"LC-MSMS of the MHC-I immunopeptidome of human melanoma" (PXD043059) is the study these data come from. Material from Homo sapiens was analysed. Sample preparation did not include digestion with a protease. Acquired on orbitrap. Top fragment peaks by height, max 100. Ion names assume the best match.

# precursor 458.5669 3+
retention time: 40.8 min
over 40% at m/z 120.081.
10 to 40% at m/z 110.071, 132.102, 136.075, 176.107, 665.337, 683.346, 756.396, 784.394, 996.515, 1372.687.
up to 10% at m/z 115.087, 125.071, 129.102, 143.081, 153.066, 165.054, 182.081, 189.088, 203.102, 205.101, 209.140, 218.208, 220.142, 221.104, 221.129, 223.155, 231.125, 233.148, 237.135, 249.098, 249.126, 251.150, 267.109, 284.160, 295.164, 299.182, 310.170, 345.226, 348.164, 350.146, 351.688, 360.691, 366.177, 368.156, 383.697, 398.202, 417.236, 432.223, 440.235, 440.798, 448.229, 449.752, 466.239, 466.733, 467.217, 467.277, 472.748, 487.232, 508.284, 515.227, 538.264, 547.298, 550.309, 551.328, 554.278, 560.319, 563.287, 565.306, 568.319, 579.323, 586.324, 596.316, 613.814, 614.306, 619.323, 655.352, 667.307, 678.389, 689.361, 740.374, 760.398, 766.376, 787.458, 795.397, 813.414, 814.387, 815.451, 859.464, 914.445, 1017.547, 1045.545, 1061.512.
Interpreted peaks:
110.07 → immonium H
120.08 → immonium F
136.08 → immonium Y
182.08 → y1
221.13 → a2
249.13 → b2
295.16 → y2
348.16 → internal-EHV-H2O
350.15 → internal-TEH-H2O
366.18 → internal-EHV
368.16 → internal-TEH
432.22 → y3
466.24 → internal-AEKH
487.23 → a4
508.28 → internal-EKHI
515.23 → b4
554.28 → y9-H2O^2+
560.32 → y4
563.29 → y9^2+
613.81 → y10^2+
689.36 → y5
760.40 → y6
859.46 → y7
996.52 → y8
1061.51 → b9-H2O
Peptide call: FTEHVAEKHIY
ID confidence: 99%
Runners-up: none
Molecular formula: C64H92N16O18 | Precursor mass error: +1.0 ppm | Explained intensity: 41% | Cleavages seen: 10 of 10 | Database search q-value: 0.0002 | Protein: CDK2-associated and cullin domain-containing protein 1 (CACUL1, Q86Y37) | Residues: 252-262 | Measured neutral mass: 1372.679 Da | Order not fixed by the main ion series: none